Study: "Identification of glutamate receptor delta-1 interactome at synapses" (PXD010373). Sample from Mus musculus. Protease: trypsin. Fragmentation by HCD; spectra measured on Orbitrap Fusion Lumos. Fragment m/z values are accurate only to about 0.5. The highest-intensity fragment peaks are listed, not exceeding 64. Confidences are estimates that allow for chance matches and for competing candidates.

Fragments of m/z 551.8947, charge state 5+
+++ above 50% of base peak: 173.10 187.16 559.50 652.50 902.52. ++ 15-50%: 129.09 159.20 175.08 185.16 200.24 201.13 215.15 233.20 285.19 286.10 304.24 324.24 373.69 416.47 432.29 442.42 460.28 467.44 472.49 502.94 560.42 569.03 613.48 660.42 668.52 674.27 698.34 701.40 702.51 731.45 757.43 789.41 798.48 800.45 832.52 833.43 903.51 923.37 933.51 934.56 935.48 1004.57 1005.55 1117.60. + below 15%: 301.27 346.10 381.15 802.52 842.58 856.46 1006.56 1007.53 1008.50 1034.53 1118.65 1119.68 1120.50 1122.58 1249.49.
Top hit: HFNTGPKPSSTAAGVSVIATTALDKER
P(correct): 99%
Next best: none found
Modifications: none | Molecular formula: C119H195N35O40 | Mass error: +2.6 ppm | Share of listed intensity explained: 39% | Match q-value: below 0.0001 | Species: Mus musculus | Measured neutral mass: 2754.437 Da
Assignments: 559.50 [y10++], 652.50 [y12++], 502.94 [y9++], 1004.57 [y9+], 175.08 [y1+], 933.51 [y8+], 832.52 [y7+], 432.29 [y3+], 613.48 [b12++], 731.45 [y6+], 1117.60 [y10+], 668.52 [b14-H2O++], 285.19 [b2+], 660.42 [y5+], 200.24 [b3++], 1005.55 [y9+ iso1], 304.24 [y2+], 934.56 [y8+ iso1], 467.44 [y8++], 833.43 [y7+ iso1], 381.15 [b3-H2O+], 1118.65 [y10+ iso1]